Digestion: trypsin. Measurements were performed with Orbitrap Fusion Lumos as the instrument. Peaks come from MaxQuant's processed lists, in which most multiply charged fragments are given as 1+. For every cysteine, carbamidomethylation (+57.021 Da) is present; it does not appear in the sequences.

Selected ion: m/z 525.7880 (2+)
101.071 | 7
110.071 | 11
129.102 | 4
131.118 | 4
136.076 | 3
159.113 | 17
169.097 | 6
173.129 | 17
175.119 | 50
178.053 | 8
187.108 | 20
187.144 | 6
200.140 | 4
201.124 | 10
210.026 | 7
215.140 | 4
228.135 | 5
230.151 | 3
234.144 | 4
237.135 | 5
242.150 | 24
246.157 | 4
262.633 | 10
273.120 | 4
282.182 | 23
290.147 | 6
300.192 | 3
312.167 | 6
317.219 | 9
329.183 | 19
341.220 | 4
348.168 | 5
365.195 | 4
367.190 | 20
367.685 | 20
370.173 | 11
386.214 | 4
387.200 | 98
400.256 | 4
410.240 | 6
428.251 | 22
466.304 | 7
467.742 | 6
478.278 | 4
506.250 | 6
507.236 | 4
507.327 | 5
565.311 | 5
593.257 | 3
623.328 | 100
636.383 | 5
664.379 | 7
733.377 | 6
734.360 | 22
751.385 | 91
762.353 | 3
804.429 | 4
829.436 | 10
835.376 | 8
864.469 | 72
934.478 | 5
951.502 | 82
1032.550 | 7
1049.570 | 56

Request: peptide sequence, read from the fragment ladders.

For the precursor at m/z 525.7880 in charge state 2+, the neutral mass is 1049.561 Da.

y ladder (C-terminus first), start = water + proton (19.018):
y1 175.119: +156.101 = R
y2 290.147: +115.028 = D
y3 387.200: +97.053 = P
y5 623.328: +236.128 = possibly H + V (order not shown)
y6 751.385: +128.057 = Q
y7 864.469: +113.084 = L/I
y8 951.502: +87.033 = S
From the last y ion to the whole peptide (MH+): 99.07 = V

b series, read from the N-terminus, beginning at a proton (1.007):
b2 187.108: +186.101 = possibly S + V (order not shown)
b3 300.192: +113.084 = L/I
b4 428.251: +128.059 = Q
b6 664.379: +236.128 = possibly H + V (order not shown)
Spacing between the final b ion and MH+ minus water: 368.18 = residues left unassigned

Reading, N- to C-terminus: VSLQ[gap 236.128]PDR (unresolved stretches are given as masses). L = Leu or Ile.

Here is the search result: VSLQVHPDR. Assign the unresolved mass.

The gap of 236.128 is VH, calculated 236.127.
The peptide's calculated mass is 1049.562 Da.

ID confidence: 0.99
Fragment annotation:
mz,ion
175.119,y1
290.147,y2
387.200,y3
262.633,y4^2
623.328,y5
312.167,y5^2
751.385,y6
864.469,y7
951.502,y8
187.108,b2
300.192,b3
428.251,b4
664.379,b6
273.120,y2-17
370.173,y3-17
506.250,y4-18
507.236,y4-17
733.377,y6-18
734.360,y6-17
367.190,y6-18^2
367.685,y6-17^2
934.478,y8-17
467.742,y8-17^2
169.097,b2-18
282.182,b3-18
410.240,b4-18
159.113,a2
400.256,a4
636.383,a6
173.129,int SL-28
200.140,int QV-28
201.124,int SL
228.135,int QV
237.135,int VH
242.150,int LQ
329.183,int SLQ
341.220,int LQV
365.195,int QVH
478.278,int LQVH
101.071,imm Q
110.071,imm H